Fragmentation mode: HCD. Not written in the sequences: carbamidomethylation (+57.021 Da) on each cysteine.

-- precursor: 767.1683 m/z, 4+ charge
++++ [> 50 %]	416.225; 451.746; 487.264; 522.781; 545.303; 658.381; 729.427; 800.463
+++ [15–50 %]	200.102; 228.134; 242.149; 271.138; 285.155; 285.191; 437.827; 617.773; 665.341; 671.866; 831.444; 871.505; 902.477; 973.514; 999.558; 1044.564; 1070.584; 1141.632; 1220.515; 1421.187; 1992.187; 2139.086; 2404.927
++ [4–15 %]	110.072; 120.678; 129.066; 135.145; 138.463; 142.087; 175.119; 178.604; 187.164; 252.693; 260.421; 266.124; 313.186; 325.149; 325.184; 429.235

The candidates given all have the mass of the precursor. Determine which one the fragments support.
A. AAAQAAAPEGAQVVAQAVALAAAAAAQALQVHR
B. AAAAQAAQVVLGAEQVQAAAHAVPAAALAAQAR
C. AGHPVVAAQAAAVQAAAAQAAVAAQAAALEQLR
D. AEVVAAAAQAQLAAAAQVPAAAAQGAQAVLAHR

AGHPVVAAQAAAVQAAAAQAAVAAQAAALEQLR, listed as C. For the b and y ions, the match counts are 1 for A, 2 for B, 20 for C and 1 for D.

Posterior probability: 99%
Explained peaks: y1 175.12 | y4 545.30 | y5 658.38 | y6 729.43 | y7 800.46 | y8 871.51 | y9 999.56 | y10 1070.58 | y11 1141.63 | b2 129.07 | b3 266.12 | b9 831.44 | b9++ 416.23 | b10 902.48 | b10++ 451.75 | b11 973.51 | b11++ 487.26 | b12 1044.56 | b12++ 522.78 | b15++ 671.87 | internal-AQ 200.10 | internal-VQ 228.13 | internal-QL 242.15 | internal-AAQ 271.14 | internal-AAAA 285.16 | internal-AAAV 313.19 | Imm-H 110.07